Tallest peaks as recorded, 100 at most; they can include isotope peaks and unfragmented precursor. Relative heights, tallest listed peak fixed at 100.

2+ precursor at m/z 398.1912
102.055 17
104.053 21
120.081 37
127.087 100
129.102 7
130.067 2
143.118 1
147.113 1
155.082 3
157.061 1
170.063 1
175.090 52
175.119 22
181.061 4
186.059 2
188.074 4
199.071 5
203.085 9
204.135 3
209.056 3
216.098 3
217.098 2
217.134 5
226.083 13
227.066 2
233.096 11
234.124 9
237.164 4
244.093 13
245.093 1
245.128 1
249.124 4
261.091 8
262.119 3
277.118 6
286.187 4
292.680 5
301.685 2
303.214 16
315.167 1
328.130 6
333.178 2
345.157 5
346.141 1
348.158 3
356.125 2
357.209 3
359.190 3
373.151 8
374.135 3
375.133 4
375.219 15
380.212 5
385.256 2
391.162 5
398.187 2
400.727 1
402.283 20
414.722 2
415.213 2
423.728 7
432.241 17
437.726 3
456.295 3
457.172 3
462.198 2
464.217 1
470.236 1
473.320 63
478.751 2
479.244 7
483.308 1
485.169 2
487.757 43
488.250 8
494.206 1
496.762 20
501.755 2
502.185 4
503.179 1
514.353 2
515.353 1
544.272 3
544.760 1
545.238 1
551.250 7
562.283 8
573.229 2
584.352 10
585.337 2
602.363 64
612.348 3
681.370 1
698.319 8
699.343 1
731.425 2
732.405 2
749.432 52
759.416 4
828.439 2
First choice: PFSMEGK
ID confidence: 85%
Next best: anything else - 15%
PTMs: none; Molecular formula: C35H54N8O11S; Mass error: +5.7 ppm; Cleavages seen: 6 of 6; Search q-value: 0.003; Source protein: Cell division protein FtsZ (ftsZ, Q6LXB6); Peptide ends: one end was not made by the enzyme
Ion assignments:
- y1, 147.113
- y2, 204.135
- y3, 333.178
- y4, 464.217
- y5, 551.250
- y6, 698.319
- b2, 245.128
- y1-H2O, 129.102
- y3-H2O, 315.167
- a2, 217.134
- prec 2+, 398.187
- Imm-E, 102.055
- Imm-M, 104.053
- Imm-F, 120.081

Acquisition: The study's record names Nitratidesulfovibrio vulgaris str. Hildenborough and Methanococcus maripaludis S2. Digestion protease: trypsin. Acquired on Orbitrap Exploris 480 with HCD.